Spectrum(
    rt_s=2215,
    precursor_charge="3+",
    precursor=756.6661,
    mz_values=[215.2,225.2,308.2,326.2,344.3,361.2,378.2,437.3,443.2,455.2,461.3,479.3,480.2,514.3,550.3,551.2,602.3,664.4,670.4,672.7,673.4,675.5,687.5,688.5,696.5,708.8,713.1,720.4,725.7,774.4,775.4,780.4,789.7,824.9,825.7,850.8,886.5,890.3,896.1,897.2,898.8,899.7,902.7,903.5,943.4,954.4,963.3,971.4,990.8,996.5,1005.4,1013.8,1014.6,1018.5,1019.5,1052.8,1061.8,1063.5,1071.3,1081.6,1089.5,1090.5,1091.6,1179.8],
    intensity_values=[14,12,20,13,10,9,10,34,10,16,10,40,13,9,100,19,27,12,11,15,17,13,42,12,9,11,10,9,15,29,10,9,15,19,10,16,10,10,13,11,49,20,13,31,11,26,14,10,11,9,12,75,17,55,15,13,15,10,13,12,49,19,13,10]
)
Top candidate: ELTEFAKTC[Carbamidomethyl]VADESHAGC[Carbamidomethyl]DK, near certain, 99%
Mods: carbamidomethylation on C9 and carbamidomethylation on C18; Elemental formula: C93H146N26O36S2; Theoretical neutral mass: 2266.9834 Da; Intensity explained: 61%; Backbone bonds with an ion: 12 of 19; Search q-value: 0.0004; Stretches of unproven order: E1-L2, T8-V10, D12-E13, G17-K20
Annotation: a(2) (215.2) | b(2)-H2O (225.2) | b(3)-H2O (326.2) | b(3) (344.3) | y(4) (479.3) | y(4) isotope (480.2) | y(5) (550.3) | y(5) isotope (551.2) | b(5)-H2O (602.3) | b(6)-H2O (673.4) | y(6) (687.5) | y(6) isotope (688.5) | y(13)++ (725.7) | y(7) (774.4) | y(7) isotope (775.4) | y(14)++ (789.7) | y(15)++ (824.9) | b(16)-H2O++ or y(8)-NH3 (886.5) | y(16)++ (898.8) | y(8) or b(8)-NH3 (903.5) | y(18)++ (1013.8) | y(9) (1018.5) | y(9) isotope (1019.5) | b(19)++ or y(19)-NH3++ (1061.8) | b(9)-NH3 (1063.5) | y(10) (1089.5) | y(10) isotope (1090.5) | b(10) (1179.8)

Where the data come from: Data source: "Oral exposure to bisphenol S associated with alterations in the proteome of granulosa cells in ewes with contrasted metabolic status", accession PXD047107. The sample is from Ovis aries. Conditions of this sample: strain: Ile-de-France; material: granulosa cells from preovulatory follicles; fraction: gel band 4. Protein digestion was performed with trypsin. Tandem mass spectra were obtained on LTQ Orbitrap Velos. Fragments were measured at unit resolution, so match them within 0.5 m/z.